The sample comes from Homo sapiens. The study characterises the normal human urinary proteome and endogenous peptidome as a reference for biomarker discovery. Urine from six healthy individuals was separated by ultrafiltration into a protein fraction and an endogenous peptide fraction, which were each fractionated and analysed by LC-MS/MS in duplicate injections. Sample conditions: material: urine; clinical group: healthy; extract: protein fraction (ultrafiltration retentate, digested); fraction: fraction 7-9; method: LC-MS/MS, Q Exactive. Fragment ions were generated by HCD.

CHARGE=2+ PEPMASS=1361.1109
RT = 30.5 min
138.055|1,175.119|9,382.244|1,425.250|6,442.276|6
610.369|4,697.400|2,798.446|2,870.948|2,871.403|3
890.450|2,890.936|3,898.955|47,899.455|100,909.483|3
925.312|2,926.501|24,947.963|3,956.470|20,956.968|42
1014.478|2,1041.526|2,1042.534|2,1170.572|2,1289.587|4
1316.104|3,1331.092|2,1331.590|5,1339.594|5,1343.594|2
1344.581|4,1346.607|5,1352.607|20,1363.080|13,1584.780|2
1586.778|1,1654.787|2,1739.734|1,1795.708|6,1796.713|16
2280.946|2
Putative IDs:
  SGGC[Carbamidomethyl]FWDN[Deamidated]GHLYREDQTSPAPGLR: 0.90
PTMs: carbamidomethylation on C4 and deamidation on N8
Calculated monoisotopic mass: 2720.2038 Da
Precursor mass error: +1.3 ppm
Explained intensity: 74%
Protein match: Phosphoinositide-3-kinase-interacting protein 1 (PIK3IP1, Q96FE7)
Residues: 22-45
Species: Homo sapiens
Neutral mass: 2720.207 Da
Interpreted peaks:
mz,ion
175.119,y(1) +R
442.276,y(4) +PGL
610.369,y(6) +PA
697.400,y(7) +S
798.446,y(8) +T
926.501,y(9) +Q
1041.526,y(10) +D
1170.572,y(11) +E
898.955,y(16)^2
956.470,y(17)^2 +N[Deamidated]
925.312,b(8)
1795.708,b(15)
425.250,y(4)-NH3
909.483,y(9)-NH3
890.450,y(16)-NH3^2
947.963,y(17)-NH3^2
899.455,y(16)^2 iso1
956.968,y(17)^2 iso1
1042.534,y(10) iso1